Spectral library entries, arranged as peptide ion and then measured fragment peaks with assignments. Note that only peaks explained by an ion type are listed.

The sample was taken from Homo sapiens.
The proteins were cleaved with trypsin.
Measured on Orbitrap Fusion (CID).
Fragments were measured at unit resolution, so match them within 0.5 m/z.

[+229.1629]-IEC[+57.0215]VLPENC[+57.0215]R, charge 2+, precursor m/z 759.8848
(315.3,1471) a1
(343.3,2362) b1
(432.1,707) y3-17
(444.4,846) y7^2+ or a2
(449.2,2066) y3
(472.3,4426) b2
(615.3,624) b3-17
(632.3,2563) b3
(658.2,1824) y5-17
(675.3,5771) y5
(703.5,1632) a4
(714.4,1943) b4-17
(731.4,5078) b4
(751.1,5556) parent-18^2+
(788.3,2517) y6
(844.5,9999) b5
(887.4,1383) y7
(1070.5,2595) b7
(1344.6,1252) b9
Assignment confidence: 99%

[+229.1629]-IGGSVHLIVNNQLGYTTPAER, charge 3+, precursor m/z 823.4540
(390.7,3835) b6^2+
(447.4,4843) b7^2+
(472.3,3352) y4
(503.9,4106) b8^2+
(553.5,2551) b9^2+
(573.2,1457) y5
(610.6,2282) b10^2+
(643.3,2580) b5
(674.3,2644) y6
(731.6,7123) b12^2+
(780.6,2416) b6
(788.2,9999) b13^2+ or y14^2+
(837.2,1838) y7
(894.2,5004) y8
(895.3,2131) y8 iso1
(898.5,2175) b15^2+
(939.6,1903) b16-18^2+
(948.9,2394) b16^2+
(999.0,2863) b17^2+
(1007.3,3889) y9
(1363.5,1496) y12
(1462.7,1332) y13
Assignment confidence: 99%